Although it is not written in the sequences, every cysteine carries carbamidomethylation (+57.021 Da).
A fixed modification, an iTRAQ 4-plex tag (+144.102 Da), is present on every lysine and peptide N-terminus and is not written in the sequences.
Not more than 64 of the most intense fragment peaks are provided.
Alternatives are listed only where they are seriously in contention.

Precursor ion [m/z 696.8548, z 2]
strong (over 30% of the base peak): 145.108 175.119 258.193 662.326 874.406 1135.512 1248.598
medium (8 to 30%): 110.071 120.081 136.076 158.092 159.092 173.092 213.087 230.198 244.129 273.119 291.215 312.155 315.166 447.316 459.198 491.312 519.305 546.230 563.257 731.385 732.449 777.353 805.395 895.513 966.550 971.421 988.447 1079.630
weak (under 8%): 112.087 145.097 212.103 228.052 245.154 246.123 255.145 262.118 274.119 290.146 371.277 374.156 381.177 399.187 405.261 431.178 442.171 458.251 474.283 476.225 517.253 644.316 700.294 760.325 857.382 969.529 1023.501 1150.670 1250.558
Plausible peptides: {"LFNPDVSWDR": 0.99}
Modifications: only the fixed ones
Chemical formula: C61[13C]3H93N16[15N]O18
Calculated monoisotopic mass: 1391.6955 Da
Error: -0.4 ppm
Source protein: Cytochrome c oxidase subunit NDUFA4 (Ndufa4, Q62425)
Residues: 38-47
Protein's organism: Mus musculus
Measured neutral mass: 1391.695 Da
Stretches of unproven order: none
Ion assignments: 175.12 -> y1, 290.15 -> y2, 476.23 -> y3, 563.26 -> y4, 662.33 -> y5, 777.35 -> y6, 874.41 -> y7, 988.45 -> y8, 1135.51 -> y9, 258.19 -> b1, 405.26 -> b2, 519.31 -> b3, 731.39 -> b5, 158.09 -> y1-NH3, 273.12 -> y2-NH3, 459.20 -> y3-NH3, 546.23 -> y4-NH3, 644.32 -> y5-H2O, 760.33 -> y6-NH3, 857.38 -> y7-NH3, 971.42 -> y8-NH3, 230.20 -> a1, 491.31 -> a3, 212.10 -> internal-NP, 213.09 -> internal-PD, 246.12 -> internal-SW-CO, 262.12 -> internal-FN, 274.12 -> internal-SW, 312.16 -> internal-PDV, 399.19 -> internal-PDVS, 700.29 -> internal-PDVSWD, 112.09 -> imm R-NH3, 120.08 -> imm F, 159.09 -> imm W, 145.11 -> cleaved tag

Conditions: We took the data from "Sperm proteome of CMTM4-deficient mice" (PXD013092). Source organism: Mus musculus. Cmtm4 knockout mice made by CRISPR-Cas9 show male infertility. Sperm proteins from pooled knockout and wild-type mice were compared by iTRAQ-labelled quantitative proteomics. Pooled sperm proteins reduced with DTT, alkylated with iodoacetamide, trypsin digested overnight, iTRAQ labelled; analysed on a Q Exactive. Sample details: material: sperm; itraq mix: Cmtm4 knockout and wild type. Cleaved with trypsin. The instrument used was Q Exactive.